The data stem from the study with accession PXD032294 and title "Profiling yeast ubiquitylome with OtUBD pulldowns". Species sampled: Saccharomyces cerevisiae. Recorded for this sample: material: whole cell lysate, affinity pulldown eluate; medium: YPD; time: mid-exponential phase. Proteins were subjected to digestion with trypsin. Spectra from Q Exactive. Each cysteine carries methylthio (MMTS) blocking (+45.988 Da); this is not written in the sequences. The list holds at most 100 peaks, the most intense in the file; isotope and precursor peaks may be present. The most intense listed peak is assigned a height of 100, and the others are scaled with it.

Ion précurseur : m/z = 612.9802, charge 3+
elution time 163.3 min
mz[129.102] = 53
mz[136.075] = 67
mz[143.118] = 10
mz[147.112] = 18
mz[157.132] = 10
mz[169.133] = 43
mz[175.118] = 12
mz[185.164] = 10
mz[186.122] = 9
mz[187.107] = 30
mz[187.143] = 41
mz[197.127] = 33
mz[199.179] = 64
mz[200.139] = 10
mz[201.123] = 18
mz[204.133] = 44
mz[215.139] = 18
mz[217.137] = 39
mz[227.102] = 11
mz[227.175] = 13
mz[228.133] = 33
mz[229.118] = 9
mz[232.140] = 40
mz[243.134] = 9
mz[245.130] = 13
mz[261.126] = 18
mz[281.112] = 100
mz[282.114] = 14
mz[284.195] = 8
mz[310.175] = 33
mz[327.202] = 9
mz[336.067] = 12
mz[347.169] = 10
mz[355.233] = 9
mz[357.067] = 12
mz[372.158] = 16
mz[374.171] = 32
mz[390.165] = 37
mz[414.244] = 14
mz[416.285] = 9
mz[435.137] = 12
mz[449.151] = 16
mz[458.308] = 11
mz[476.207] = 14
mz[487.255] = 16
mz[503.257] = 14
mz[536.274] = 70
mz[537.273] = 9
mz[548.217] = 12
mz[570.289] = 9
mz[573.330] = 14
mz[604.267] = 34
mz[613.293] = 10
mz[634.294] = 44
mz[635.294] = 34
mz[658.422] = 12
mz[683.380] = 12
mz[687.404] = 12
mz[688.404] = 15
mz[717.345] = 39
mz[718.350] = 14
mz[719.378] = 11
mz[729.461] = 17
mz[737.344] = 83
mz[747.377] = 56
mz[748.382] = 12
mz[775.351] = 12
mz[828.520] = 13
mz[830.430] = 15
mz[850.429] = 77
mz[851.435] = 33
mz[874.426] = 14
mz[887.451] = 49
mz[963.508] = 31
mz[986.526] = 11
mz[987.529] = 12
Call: ICDAVLNVLLSNPEYK
Match confidence: confident, 99%
Modifications: only the fixed ones; Elemental formula: C81H133N19O25S2; Theoretical neutral mass: 1835.9161 Da; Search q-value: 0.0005; Protein's organism: Saccharomyces cerevisiae; Precursor neutral mass: 1835.919 Da
Identified fragments: 147.112 y1 | 310.175 y2 | 536.274 y4 | 737.344 y6 | 850.429 y7 | 963.508 y8 | 449.151 b4 | 548.217 b5 | 775.351 b7 | 874.426 b8 | 129.102 y1-H2O | 284.195 internal AVL | 327.202 internal VLN | 336.067 internal CDA | 390.165 internal PEY | 435.137 internal CDAV | 136.075 immonium Y | 537.273 y4 13C | 851.435 y7 13C